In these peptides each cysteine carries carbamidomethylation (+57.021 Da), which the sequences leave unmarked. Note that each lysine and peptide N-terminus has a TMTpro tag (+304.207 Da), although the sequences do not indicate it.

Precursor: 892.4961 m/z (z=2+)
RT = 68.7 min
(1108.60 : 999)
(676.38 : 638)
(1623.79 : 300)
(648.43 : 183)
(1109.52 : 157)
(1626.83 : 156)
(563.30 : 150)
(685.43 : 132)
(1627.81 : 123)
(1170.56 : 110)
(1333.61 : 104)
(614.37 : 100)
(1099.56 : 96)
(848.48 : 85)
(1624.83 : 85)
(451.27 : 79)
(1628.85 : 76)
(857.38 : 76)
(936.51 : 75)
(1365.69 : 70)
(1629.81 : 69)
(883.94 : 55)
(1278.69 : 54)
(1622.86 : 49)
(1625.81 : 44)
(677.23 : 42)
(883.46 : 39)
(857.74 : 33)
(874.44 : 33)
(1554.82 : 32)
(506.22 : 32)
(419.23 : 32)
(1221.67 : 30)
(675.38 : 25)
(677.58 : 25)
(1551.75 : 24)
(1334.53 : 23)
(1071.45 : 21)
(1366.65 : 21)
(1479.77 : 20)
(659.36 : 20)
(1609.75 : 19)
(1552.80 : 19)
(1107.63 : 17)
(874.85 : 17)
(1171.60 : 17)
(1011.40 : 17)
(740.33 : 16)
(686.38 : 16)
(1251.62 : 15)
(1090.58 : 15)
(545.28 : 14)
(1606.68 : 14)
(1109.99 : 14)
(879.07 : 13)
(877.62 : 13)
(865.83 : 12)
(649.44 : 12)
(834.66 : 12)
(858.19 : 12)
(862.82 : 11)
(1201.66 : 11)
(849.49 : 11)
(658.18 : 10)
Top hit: NSGIPYYAYK
Confidence in the match: 0.99
Runners-up: none
Monoisotopic mass: 1782.9802 Da; Precursor error: -1.4 ppm; Matched intensity: 68%; Cleavages seen: 8 of 9; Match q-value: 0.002; Protein: Dipeptide-binding ABC transporter, periplasmic substrate-binding component (KY5_5211, A0A291QEU3); Protein positions: 178-187; Taxon: Streptomyces formicae; Order taken from the database: P5-Y6
Labelled peaks:
mz,ion
451.27,y(1)
614.37,y(2)
685.43,y(3)
848.48,y(4)
1108.60,y(6)
1221.67,y(7)
1278.69,y(8)
1365.69,y(9)
419.23,b(1)
563.30,b(3)
676.38,b(4)
936.51,b(6)
1099.56,b(7)
1170.56,b(8)
1333.61,b(9)
659.36,b(4)-NH3
648.43,a(4)
883.46,precursor-H2O++
677.23,b(4) isotope
686.38,y(3) isotope
849.49,y(4) isotope
1109.52,y(6) isotope
1171.60,b(8) isotope
1334.53,b(9) isotope
1366.65,y(9) isotope

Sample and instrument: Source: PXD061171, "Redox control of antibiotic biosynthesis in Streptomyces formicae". The sample material stems from Streptomyces formicae. The sample: material: whole-cell biomass; medium: SFM agar; time: 5 days growth. Enzyme used for proteolysis: trypsin. Mass spectrometer Orbitrap Eclipse, fragmentation CID. Fragment masses are of low resolution, good to about 0.5 m/z.